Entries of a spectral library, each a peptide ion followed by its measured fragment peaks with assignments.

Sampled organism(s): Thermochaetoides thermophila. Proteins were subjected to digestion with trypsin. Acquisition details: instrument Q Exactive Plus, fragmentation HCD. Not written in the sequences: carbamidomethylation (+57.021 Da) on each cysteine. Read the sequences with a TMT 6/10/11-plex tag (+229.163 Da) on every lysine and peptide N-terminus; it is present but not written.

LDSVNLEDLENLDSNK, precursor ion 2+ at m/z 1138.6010
```
138.055(31)
145.049(13)
163.059(19)
168.065(23)
173.466(64)
204.086(43)
230.169(99) [intact tag]
248.179(7)
315.258(15) [a1]
329.237(8)
330.267(6)
343.253(20) [b1]
360.281(6)
366.139(8)
376.274(27) [y1]
444.264(7)
458.279(65) [b2]
490.317(13) [y2]
545.312(36) [b3]
577.349(82) [y3]
616.385(20) [a4]
626.375(7) [b4-H2O]
644.380(33) [b4]
645.396(14)
692.376(22) [y4]
758.422(53) [b5]
758.492(23)
805.459(12) [y5]
871.507(21) [b6]
919.501(25) [y6]
929.021(20)
937.534(23)
979.052(16)
1000.549(21) [b7]
1030.065(10)
1038.567(6)
1039.072(100)
1048.546(15) [y7]
1098.553(7) [b8-NH3]
1115.574(54) [b8]
1122.077(7)
1129.599(26) [precursor-H2O++]
1130.091(76) [precursor-NH3++]
1161.627(35) [y8]
1221.636(9)
1228.659(9) [b9]
1229.655(10) [b9 iso1]
1259.632(6) [y9-NH3]
1276.647(23) [y9]
1319.650(10)
1357.699(13) [b10]
1358.704(17) [b10 iso1]
1405.695(17) [y10]
1471.736(10) [b11]
1472.760(7)
1518.790(7) [y11]
1519.781(9) [y11 iso1]
1632.830(14) [y12]
1633.827(15) [y12 iso1]
1699.848(11) [b13]
1818.928(6) [y14]
1819.934(9) [y14 iso1]
1931.154(6)
1931.484(11)
```
Reliability: secure, 99%

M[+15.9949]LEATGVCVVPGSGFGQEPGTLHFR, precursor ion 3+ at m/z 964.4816
```
133.043(29) [immonium C(cam)]
155.081(4) [internal-PG]
173.470(25)
175.118(5) [y1]
226.118(16)
232.110(13) [internal-VC-CO]
242.113(5) [internal-PGS]
260.106(11) [internal-VC]
299.133(7) [internal-PGSG]
322.186(9) [y2]
327.165(7)
387.205(12)
396.212(5)
415.716(25)
418.207(6)
424.722(6)
446.202(4) [internal-PGSGF]
459.243(8) [y3]
474.256(12)
499.760(11)
508.766(13)
520.249(4)
555.333(6) [b3-CH4SO]
572.330(4) [y4]
619.331(13) [b3]
626.372(6) [b4-CH4SO]
631.284(6)
690.367(20) [b4]
727.421(4) [b5-CH4SO]
730.400(5) [y6]
760.322(9)
784.437(12) [b6-CH4SO]
785.884(5)
791.416(25) [b5]
793.887(34) [y15++]
794.389(46) [y15++ iso1]
810.425(5) [y7-NH3]
827.450(68) [y7]
848.436(75) [b6]
883.508(20) [b7-CH4SO]
919.509(5) [a7]
947.505(77) [b7]
952.527(11)
956.494(17) [y8]
1016.527(42)
1043.536(17) [b8-CH4SO]
1084.549(8) [y9]
1107.534(40) [b8]
1114.600(4)
1115.593(6)
1141.578(20) [y10]
1142.588(29)
1206.602(26) [b9]
1241.675(18) [b10-CH4SO]
1288.637(11) [y11]
1305.675(18) [b10]
1345.667(11) [y12]
1432.697(6) [y13]
1433.692(8) [y13 iso1]
1489.714(11) [y14]
1569.739(11) [y15-NH3]
1586.766(100) [y15]
1685.841(5) [y16]
1686.844(6) [y16 iso1]
```
Reliability: secure, 99%